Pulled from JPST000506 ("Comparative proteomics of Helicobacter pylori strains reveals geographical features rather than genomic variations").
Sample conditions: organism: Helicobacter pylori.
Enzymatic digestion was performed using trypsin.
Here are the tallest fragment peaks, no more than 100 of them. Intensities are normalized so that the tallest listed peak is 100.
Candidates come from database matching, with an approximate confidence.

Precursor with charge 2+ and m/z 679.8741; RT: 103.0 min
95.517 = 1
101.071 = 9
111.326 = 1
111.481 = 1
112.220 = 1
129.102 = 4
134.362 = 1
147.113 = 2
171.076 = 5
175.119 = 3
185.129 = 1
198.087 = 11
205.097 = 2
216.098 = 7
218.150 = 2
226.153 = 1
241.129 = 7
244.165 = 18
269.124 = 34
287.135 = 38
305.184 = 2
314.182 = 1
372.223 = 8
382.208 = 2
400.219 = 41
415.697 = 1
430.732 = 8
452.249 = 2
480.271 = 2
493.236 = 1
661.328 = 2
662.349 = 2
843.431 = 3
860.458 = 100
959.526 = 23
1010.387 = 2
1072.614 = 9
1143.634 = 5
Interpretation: [+57.0215]-ASAIVPSGASTGKR [possible]
Peak assignments: y9 at 860.458, b4 at 400.219, b3 at 287.135, b3-H2O at 269.124, y10 at 959.526, b2-H2O at 198.087, y11 at 1072.614, a1 at 101.071, a4 at 372.223, y9++ at 430.732, b2 at 216.098, y1 at 175.119, y9-NH3 at 843.431, y10++ at 480.271, y8++ at 382.208, int. AI at 185.129